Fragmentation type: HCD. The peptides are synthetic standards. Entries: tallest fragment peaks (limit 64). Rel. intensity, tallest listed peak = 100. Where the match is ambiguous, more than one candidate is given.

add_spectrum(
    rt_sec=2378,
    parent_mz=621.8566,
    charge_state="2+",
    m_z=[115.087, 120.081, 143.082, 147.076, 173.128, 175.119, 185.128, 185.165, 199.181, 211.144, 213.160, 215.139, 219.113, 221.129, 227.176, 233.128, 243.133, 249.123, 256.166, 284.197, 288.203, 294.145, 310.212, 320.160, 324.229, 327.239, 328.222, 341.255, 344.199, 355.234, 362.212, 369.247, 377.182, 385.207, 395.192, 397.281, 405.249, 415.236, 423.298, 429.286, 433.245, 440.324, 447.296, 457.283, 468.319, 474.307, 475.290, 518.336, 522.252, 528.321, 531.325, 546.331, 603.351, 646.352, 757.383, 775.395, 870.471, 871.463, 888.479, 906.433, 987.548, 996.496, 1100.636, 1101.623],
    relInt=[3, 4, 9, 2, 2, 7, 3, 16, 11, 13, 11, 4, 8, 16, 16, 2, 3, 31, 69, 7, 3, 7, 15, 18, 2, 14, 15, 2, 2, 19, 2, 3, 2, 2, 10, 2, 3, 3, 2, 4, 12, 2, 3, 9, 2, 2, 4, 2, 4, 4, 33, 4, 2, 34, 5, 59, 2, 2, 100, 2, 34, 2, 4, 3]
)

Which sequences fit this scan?
AALVLEDGSVLR
Confidence: near certain, 99%
Could also be: nothing close

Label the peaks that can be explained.
a2 115.087
b2 143.082
y1 175.119
internal AL 185.128
internal LV-CO 185.165
internal LV 213.160
internal LE-CO 215.139
internal LE 243.133
b3 256.166
internal ALV 284.197
y2 288.203
a4 327.239
b4 355.234
internal ALVL 397.281
a5 440.324
b5 468.319
y4 474.307
y5 531.325
y6 646.352
y7-H2O 757.383
y7 775.395
y8-H2O 870.471
y8 888.479
y9 987.548
y10 1100.636